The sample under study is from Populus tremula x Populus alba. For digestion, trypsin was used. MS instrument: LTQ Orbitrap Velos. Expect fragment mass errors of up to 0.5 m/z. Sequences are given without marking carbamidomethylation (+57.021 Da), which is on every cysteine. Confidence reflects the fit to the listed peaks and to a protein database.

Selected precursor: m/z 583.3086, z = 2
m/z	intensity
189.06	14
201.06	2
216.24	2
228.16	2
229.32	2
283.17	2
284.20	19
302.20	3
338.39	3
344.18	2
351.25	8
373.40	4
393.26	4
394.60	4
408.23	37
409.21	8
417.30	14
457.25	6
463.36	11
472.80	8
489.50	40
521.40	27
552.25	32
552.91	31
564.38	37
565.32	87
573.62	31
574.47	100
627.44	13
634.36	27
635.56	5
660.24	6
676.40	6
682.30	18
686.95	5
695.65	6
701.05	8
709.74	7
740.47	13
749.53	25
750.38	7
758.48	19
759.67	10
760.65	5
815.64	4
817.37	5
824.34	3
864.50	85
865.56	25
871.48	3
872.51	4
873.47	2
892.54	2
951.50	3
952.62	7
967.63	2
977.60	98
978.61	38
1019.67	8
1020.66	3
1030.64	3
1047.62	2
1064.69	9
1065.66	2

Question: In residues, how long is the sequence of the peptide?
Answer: Length: 11 residues.

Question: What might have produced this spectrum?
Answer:
#1 TSLDDLLGGFK	0.99

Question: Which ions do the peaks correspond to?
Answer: 351.25 y3, 408.23 y4, 521.40 y5, 634.36 y6, 749.53 y7, 864.50 y8, 977.60 y9, 489.50 y9++, 1064.69 y10, 189.06 b2, 302.20 b3, 417.30 b4, 758.48 b7, 872.51 b9, 1019.67 b10, 1047.62 y10-NH3, 284.20 b3-H2O, 627.44 b6-H2O, 740.47 b7-H2O, 574.47 parent-H2O++, 409.21 y4 13C, 635.56 y6 13C, 750.38 y7 13C, 759.67 b7 13C, 865.56 y8 13C, 873.47 b9 13C, 978.61 y9 13C, 1020.66 b10 13C, 1065.66 y10 13C